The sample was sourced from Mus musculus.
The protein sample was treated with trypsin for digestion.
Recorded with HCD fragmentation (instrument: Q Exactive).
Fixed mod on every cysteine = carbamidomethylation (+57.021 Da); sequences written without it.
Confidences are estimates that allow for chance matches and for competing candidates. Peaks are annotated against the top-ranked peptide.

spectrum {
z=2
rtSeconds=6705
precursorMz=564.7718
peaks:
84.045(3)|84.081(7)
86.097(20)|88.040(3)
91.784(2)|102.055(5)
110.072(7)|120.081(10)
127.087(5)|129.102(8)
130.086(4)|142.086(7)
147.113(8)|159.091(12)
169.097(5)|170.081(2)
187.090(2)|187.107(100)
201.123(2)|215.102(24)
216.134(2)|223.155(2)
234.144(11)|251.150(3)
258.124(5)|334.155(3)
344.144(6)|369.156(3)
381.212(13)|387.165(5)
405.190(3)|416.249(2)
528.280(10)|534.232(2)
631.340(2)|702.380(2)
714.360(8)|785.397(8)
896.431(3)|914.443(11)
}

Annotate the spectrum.
84.05,imm E-H2O
84.08,imm K-NH3
88.04,a1
102.06,imm E
120.08,imm F
129.10,y1-H2O
130.09,y1-NH3
147.11,y1
159.09,imm W
187.11,a2
215.10,b2
216.13,y2-H2O
234.14,y2
258.12,int AW
334.16,int WF
344.14,b3
369.16,int EAW-H2O
381.21,y3
387.17,int EAW
405.19,int AWF
528.28,y4
534.23,int EAWF
714.36,y5
785.40,y6
896.43,y7-H2O
914.44,y7

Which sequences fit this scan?
1. DVEAWFFSK [firm]

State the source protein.
Keratin, type I cytoskeletal 15 (Krt15, Q61414), residues 285 to 293.

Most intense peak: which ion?
The peak at m/z 187.107 is the ion a2, which here means the first 2 residues (DV), charge 1+, minus CO.

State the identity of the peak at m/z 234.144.
The peak at m/z 234.144 is assigned to y2, which represents the last 2 residues (SK), charge 1+.

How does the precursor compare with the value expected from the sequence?
+0.3 ppm, based on a calculated m/z of 564.7717.